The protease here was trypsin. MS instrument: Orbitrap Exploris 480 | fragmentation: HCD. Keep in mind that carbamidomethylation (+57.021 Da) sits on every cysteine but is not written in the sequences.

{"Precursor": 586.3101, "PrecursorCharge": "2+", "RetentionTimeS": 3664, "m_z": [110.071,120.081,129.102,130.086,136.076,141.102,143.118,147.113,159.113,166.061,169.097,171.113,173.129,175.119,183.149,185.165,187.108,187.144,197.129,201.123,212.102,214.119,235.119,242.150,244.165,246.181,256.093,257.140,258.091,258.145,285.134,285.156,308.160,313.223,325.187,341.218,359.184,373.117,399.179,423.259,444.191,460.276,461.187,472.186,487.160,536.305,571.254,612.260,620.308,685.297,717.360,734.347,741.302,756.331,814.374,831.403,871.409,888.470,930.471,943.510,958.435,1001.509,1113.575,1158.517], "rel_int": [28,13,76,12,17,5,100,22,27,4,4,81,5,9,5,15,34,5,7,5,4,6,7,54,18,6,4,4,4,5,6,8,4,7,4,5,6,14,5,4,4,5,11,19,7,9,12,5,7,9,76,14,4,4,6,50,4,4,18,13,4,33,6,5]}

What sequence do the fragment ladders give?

With a charge of 2+, the precursor at m/z 586.3101 amounts to 1170.606 Da as a neutral molecule.

y fragments, read from the C-terminus, starting with one water and one proton (19.018):
y1 147.113: +128.095 = K
y2 246.181: +99.068 = V
y4 460.276: +214.095 = a gap consistent with D + V
y5 620.308: +160.032 = C(+57.02)
y6 717.360: +97.052 = P
y7 831.403: +114.043 = N
y8 930.471: +99.068 = V
y9 1001.509: +71.038 = A
MH+ - last y ion: 170.10 = a gap consistent with A + V, or G + L/I

Stepping through the b ions from the N-terminus, beginning from a proton (1.007):
b2 171.113: +170.106 = a gap consistent with A + V, or G + L/I
b3 242.150: +71.037 = A
b4 341.218: +99.068 = V

Result: [170.106 Da]AVNPC[214.095 Da]VK, incomplete where a mass is shown.

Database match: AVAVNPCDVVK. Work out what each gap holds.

Gap 170.106 -> AV (170.106)
Gap 214.095 -> DV (214.095)
Its calculated mass is 1170.607 Da, and the precursor gives 1170.606.

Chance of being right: 0.99
Annotated peaks:
- 147.113: y1
- 246.181: y2
- 460.276: y4
- 620.308: y5
- 717.360: y6
- 359.184: y6^2
- 831.403: y7
- 930.471: y8
- 1001.509: y9
- 171.113: b2
- 242.150: b3
- 341.218: b4
- 129.102: y1-18
- 130.086: y1-17
- 814.374: y7-17
- 143.118: a2
- 313.223: a4
- 212.102: int NP
- 214.119: int VN
- 258.091: int PC
- 285.156: int AVN
- 373.117: int PCD
- 472.186: int PCDV
- 487.160: int NPCD
- 571.254: int PCDVV